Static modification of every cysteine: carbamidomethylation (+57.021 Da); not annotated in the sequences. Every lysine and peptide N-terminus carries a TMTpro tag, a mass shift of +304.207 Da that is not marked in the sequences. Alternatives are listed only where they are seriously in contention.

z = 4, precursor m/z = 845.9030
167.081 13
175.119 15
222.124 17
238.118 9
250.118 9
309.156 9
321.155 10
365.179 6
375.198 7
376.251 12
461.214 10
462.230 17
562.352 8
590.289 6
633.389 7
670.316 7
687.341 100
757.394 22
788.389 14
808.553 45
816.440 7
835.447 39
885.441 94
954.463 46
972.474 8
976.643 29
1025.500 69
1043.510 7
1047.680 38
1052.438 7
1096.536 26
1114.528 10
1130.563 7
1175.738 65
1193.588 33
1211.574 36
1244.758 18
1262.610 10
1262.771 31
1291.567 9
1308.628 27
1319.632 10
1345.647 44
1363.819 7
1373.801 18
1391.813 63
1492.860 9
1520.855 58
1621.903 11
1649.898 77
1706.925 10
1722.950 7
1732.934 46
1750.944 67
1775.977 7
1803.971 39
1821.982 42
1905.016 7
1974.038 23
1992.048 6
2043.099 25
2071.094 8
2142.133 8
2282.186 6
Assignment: AKPAAQSEEETATS[Phospho]PAAS[Phospho]PTPQSAER
Confidence: 0.95
Explained intensity: 74%
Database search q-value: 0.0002
Taxon: Mus musculus
Neutral mass: 3379.583 Da
Peak assignments:
- y_1 +R, 175.119
- y_3 +AE, 375.198
- y_4 +S, 462.230
- y_5 +Q, 590.289
- y_6 +P, 687.341
- y_7 +T, 788.389
- y_8 +P, 885.441
- y_9 +S[Phospho], 1052.438
- y_12 +PAA, 1291.567
- b_1 +A, 376.251
- b_2 +K, 808.553
- b_4 +PA, 976.643
- b_5 +A, 1047.680
- b_6 +Q, 1175.738
- b_7 +S, 1262.771
- b_8 +E, 1391.813
- b_9 +E, 1520.855
- b_10 +E, 1649.898
- b_11 +T, 1750.944
- b_12 +A, 1821.982
- y_6-NH3, 670.316
- y_9-H3PO4, 954.463
- y_10-H3PO4, 1025.500
- y_11-H3PO4, 1096.536
- y_12-H3PO4, 1193.588
- b_7-H2O, 1244.758
- b_8-H2O, 1373.801
- b_10-H2O(2+), 816.440
- b_11-H2O, 1732.934
- b_12-H2O, 1803.971
- b_13-H2O, 1905.016
- b_14-H3PO4, 1992.048
- a_8, 1363.819
- a_9, 1492.860
- a_10, 1621.903
- a_11, 1722.950

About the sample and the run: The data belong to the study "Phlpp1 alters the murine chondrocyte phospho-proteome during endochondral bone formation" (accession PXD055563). Sampled organism(s): Mus musculus. Sample conditions: material: chondrocytes; extract: phosphopeptide enriched (Fe-NTA); fraction: 06. Peptides were generated by digestion with trypsin. Spectrometer: Orbitrap Fusion Lumos.